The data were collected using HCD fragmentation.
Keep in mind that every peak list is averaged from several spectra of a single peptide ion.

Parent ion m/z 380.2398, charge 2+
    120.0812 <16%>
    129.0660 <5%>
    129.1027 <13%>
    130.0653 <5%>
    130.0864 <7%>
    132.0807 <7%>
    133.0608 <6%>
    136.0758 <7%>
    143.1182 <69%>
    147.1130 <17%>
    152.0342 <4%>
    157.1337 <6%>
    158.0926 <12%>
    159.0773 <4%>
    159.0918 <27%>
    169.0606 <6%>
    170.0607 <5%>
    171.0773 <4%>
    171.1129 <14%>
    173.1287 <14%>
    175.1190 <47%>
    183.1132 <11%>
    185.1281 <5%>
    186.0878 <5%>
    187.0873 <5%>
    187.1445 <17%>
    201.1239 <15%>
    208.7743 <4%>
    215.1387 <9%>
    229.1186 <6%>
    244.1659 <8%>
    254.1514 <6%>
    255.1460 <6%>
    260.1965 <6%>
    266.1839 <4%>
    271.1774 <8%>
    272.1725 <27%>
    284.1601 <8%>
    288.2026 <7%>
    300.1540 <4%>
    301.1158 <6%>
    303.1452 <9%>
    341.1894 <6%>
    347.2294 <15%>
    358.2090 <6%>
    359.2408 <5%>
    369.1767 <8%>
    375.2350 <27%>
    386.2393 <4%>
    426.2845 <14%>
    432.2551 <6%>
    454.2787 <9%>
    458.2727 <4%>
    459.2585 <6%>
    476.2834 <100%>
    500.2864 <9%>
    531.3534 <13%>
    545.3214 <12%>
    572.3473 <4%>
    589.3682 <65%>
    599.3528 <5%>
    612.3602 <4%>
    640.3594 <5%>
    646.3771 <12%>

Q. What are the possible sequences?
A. GLITSIR
Probability correct: 0.99

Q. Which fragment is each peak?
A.
143.1182	a2
158.0926	y1-NH3
171.1129	b2
173.1287	internal SI-CO
175.1190	y1
183.1132	internal SI-H2O
187.1445	internal IT-CO
201.1239	internal SI
215.1387	internal IT
266.1839	b3-H2O
271.1774	y2-NH3
288.2026	y2
358.2090	y3-NH3
375.2350	y3
458.2727	y4-H2O
459.2585	y4-NH3
476.2834	y4
589.3682	y5

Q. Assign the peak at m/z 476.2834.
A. The m/z 476.2834 peak is y4, meaning the last 4 residues (TSIR), charge 1+.

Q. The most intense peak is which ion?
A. For m/z 476.2834, the assignment is y4: the last 4 residues (TSIR), charge 1+.

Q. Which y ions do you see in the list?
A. y1, y2, y3, y4 and y5.

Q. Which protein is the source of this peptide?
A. Redox-sensitive transcriptional activator SoxR (soxR, P0ACS2), residues 35 to 41.